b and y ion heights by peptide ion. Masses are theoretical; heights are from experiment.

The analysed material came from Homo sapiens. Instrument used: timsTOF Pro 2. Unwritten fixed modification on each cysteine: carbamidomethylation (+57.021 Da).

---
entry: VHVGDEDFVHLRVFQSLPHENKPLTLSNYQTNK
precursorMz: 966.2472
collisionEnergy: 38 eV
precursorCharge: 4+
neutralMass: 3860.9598
mzs: [261.156,336.203,508.251,752.321,967.484,1068.532,1107.066]
intensities: [94.5,62.2,61.4,10.2,100.0,97.7,81.1]
assignment: ["y(2)","b(3)","b(5)","b(7)","y(8)","y(9)","b(19)^2"]

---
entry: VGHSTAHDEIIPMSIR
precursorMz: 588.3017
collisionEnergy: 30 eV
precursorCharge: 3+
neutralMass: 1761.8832
mzs: [302.168,358.710,467.704,524.246,580.788,603.328,605.816,691.858,716.412,805.359,829.496,934.401,958.539,1160.569]
intensities: [9.8,33.8,93.4,33.3,22.2,100.0,21.6,50.1,10.3,50.9,18.7,27.4,25.6,18.7]
assignment: ["y(5)^2","y(6)^2","b(9)^2","b(10)^2","b(11)^2","y(5)","y(10)^2","y(12)^2","y(6)","b(8)","y(7)","b(9)","y(8)","b(11)"]

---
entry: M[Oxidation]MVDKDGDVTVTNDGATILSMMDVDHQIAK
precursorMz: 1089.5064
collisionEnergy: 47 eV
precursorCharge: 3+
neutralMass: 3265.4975
mzs: [493.179,654.794,797.840,922.948,996.966,1080.027,1108.465,1274.587,1387.670,1387.671]
intensities: [50.7,100.0,73.6,5.0,57.2,50.7,36.8,31.3,31.3,54.2]
assignment: ["b(4)","b(12)^2","b(15)^2","y(17)^2","b(19)^2","y(20)^2","b(10)","y(11)","y(26)^2","y(12)"]

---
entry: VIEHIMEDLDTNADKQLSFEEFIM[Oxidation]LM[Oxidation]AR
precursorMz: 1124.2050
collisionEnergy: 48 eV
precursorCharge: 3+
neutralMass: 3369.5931
mzs: [479.261,506.276,540.773,592.345,653.311,823.899,852.428,983.483,1026.999,1165.054,1171.549,1296.614,1303.110,1390.135]
intensities: [68.2,69.9,5.7,80.1,47.7,70.5,24.4,64.2,100.0,47.7,69.3,54.0,69.3,31.2]
assignment: ["b(4)","y(4)","b(9)^2","b(5)","y(5)","y(13)^2","b(7)","b(17)^2","b(18)^2","b(20)^2","y(9)","b(11)","b(22)^2","y(23)^2"]

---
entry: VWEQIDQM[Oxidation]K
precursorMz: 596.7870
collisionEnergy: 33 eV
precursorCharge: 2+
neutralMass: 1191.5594
mzs: [422.207,537.234,650.318,771.367,778.376,907.419,1093.498]
intensities: [71.8,53.2,51.9,29.5,50.6,81.4,100.0]
assignment: ["y(3)","y(4)","y(5)","b(6)","y(6)","y(7)","y(8)"]

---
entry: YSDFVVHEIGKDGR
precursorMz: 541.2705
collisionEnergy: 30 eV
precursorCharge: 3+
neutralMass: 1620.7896
mzs: [232.140,251.103,366.130,505.773,532.284,555.307,628.841,645.368,686.354,724.346,729.870,774.410,848.394,911.469,1010.538,1109.606]
intensities: [52.8,36.0,51.2,68.4,39.2,52.4,88.0,39.2,36.0,34.8,100.0,63.2,34.4,16.8,35.6,18.0]
assignment: ["y(2)","b(2)","b(3)","y(9)^2","y(5)","y(10)^2","y(11)^2","y(6)","y(12)^2","b(13)^2","y(13)^2","y(7)","b(7)","y(8)","y(9)","y(10)"]

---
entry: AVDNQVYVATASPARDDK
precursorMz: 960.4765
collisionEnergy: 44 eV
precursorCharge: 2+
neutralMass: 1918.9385
mzs: [533.268,627.310,701.358,788.390,790.373,859.427,960.474,960.479,1031.512,1130.580,1293.643,1392.712]
intensities: [25.9,42.0,24.8,29.6,43.4,32.1,52.2,100.0,33.6,46.7,42.0,21.2]
assignment: ["y(4)","b(6)","y(6)","y(7)","b(7)","y(8)","y(9)","b(9)","y(10)","y(11)","y(12)","y(13)"]

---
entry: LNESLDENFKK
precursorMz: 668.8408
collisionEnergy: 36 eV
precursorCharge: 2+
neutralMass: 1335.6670
mzs: [275.208,357.177,536.319,665.362,780.389,893.473,980.505,1109.547,1223.590]
intensities: [100.0,98.8,54.9,57.3,87.2,14.0,40.2,38.4,29.3]
assignment: ["y(2)","b(3)","y(4)","y(5)","y(6)","y(7)","y(8)","y(9)","y(10)"]